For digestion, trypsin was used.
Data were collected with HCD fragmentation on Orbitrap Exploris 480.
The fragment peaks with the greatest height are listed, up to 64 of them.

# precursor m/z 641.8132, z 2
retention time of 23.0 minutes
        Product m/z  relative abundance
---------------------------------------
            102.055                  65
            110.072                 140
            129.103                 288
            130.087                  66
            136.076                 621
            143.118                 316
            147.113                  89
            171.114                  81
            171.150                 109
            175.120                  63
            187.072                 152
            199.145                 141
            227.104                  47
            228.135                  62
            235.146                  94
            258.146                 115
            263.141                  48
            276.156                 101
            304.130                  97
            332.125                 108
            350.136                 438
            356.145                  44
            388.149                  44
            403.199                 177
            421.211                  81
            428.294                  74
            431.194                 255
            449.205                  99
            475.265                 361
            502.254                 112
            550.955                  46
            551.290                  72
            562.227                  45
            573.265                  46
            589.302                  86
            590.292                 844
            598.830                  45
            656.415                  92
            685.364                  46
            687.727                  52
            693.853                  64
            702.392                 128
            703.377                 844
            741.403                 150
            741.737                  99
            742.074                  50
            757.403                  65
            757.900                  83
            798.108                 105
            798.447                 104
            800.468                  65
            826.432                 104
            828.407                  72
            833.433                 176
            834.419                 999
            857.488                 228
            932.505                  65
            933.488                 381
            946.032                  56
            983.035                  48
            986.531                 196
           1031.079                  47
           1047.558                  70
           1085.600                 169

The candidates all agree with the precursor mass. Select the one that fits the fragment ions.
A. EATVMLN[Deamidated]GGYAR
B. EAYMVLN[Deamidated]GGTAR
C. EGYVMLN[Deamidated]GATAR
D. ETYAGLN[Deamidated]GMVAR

It is C, EGYVMLN[Deamidated]GATAR.

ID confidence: confident
Interpreted peaks:
a1	102.055
Imm-Y	136.076
y1	175.120
b2	187.072
YV-CO internal	235.146
YV internal	263.141
b3-H2O	332.125
b3	350.136
a4	421.211
b4-H2O	431.194
b4	449.205
y5	475.265
y6-NH3	573.265
y6	590.292
y7-H2O	685.364
y7	703.377
y8	834.419
y9	933.488